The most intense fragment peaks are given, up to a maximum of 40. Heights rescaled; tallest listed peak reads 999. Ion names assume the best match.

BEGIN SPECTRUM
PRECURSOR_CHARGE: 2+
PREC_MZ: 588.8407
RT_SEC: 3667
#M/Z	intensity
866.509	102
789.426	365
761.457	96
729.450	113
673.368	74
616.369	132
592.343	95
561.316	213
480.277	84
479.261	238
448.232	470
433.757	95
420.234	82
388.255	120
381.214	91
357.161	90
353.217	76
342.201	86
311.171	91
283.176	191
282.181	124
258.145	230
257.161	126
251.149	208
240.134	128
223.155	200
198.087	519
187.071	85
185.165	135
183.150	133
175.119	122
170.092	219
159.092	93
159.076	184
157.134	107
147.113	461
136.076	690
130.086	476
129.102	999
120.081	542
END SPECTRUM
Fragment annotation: 147.113 is y1 +K, 388.255 is y3 +LQ, 616.369 is y5 +ID, 729.450 is y6 +I, 866.509 is y7 +H, 433.757 is y7^2+, 198.087 is b2 +(+26)-NG, 311.171 is b3 +I, 448.232 is b4 +H, 561.316 is b5 +I, 789.426 is b7 +ID, 129.102 is y1-18, 130.086 is y1-17, 257.161 is y2-18, 258.145 is y2-17, 170.092 is a2, 283.176 is a3, 420.234 is a4, 223.155 is int(IH-28), 251.149 is int(IH), 342.201 is int(IID), 479.261 is int(HIID)
Best candidate: (+26)-NGIHIIDLQK (highly likely)
PTMs: an acetaldehyde adduct on the N-terminus
Calculated mass: 1175.6663 Da
Precursor error: +0.5 ppm
Matched intensity: 66%
Species: Treponema denticola
Neutral mass: 1175.667 Da
Order taken from the database: N1-G2, I6-D7, L8-Q9

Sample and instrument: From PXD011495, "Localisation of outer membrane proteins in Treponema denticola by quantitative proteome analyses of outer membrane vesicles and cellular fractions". The sample was obtained from Treponema denticola ATCC 35405. Sample details: strain: ATCC 35405. The peptides come from proteins digested with trypsin. Tandem mass spectra were obtained on Q Exactive.